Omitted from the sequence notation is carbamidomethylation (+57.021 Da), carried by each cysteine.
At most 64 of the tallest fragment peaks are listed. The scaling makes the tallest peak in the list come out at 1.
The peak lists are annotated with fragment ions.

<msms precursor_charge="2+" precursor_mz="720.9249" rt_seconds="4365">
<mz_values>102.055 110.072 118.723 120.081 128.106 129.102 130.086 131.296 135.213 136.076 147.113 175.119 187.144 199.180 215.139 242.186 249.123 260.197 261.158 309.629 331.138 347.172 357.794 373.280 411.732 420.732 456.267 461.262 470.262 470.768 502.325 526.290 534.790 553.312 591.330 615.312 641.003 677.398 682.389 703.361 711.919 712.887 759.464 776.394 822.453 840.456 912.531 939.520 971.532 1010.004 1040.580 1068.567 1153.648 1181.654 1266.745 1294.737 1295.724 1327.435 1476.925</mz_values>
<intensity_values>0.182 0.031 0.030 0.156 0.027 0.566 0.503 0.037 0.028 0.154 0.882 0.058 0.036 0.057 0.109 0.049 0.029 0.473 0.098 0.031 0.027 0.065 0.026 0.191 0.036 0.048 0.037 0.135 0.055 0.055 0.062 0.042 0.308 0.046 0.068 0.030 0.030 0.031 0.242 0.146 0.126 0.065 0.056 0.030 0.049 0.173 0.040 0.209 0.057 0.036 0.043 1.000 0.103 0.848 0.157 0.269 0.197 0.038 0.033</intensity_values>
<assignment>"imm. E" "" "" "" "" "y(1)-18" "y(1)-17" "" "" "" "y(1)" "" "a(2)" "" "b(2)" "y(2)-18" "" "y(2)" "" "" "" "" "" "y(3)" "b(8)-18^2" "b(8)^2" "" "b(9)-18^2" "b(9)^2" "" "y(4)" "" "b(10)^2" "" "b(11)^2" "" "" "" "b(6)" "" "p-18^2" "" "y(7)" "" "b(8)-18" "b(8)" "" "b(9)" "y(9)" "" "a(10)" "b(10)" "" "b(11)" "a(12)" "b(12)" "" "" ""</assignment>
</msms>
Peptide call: ITVRPDASVELIK
Conf.: confident
Lower-ranked matches: none
Chemical formula: C64H113N17O20
Mass error: +0.3 ppm
Cleavages seen: 8 of 12
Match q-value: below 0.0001
Organism: Nematostella vectensis
Residues the ladder does not order: I1-T2, V3-R4, P5-D6, A7-S8

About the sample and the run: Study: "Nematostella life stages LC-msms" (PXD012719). The origin of the sample is Nematostella vectensis. Proteins were digested with trypsin. For these measurements the instrument was Q Exactive and fragmentation was done by HCD.